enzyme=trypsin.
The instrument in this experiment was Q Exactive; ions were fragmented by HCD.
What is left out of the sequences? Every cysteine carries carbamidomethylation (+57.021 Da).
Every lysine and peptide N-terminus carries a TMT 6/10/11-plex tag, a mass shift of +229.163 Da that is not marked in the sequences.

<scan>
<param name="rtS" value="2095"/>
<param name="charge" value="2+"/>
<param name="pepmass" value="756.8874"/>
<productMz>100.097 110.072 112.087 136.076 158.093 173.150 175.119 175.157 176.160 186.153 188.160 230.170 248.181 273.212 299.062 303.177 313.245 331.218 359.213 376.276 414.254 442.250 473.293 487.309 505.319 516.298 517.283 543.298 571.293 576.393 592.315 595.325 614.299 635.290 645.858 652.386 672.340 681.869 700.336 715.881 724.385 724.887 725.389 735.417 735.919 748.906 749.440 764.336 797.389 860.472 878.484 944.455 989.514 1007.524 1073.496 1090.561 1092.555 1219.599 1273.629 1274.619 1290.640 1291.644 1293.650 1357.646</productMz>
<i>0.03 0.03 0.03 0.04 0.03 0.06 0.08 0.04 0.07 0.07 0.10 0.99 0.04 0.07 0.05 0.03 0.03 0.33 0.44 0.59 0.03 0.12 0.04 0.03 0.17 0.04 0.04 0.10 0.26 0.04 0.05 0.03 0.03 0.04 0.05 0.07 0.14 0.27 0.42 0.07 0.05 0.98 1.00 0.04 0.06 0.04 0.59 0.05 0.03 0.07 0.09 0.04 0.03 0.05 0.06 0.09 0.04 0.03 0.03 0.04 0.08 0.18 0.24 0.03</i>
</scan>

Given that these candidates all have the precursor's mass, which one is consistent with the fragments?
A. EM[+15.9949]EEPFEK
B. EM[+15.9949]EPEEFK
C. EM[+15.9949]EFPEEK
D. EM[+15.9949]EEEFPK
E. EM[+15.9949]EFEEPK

Answer: A

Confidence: 99%
Peak labels:
376.276 y(1)
505.319 y(2)
652.386 y(3)
749.440 y(4)
878.484 y(5)
1007.524 y(6)
359.213 b(1)
635.290 b(3)
764.336 b(4)
487.309 y(2)-H2O
860.472 y(5)-H2O
989.514 y(6)-H2O
1090.561 y(7)-CH4SO
442.250 b(2)-CH4SO
571.293 b(3)-CH4SO
700.336 b(4)-CH4SO
797.389 b(5)-CH4SO
944.455 b(6)-CH4SO
1073.496 b(7)-CH4SO
331.218 a(1)
724.887 precursor-CH4SO²⁺
230.170 intact tag
725.389 precursor-CH4SO²⁺ 13C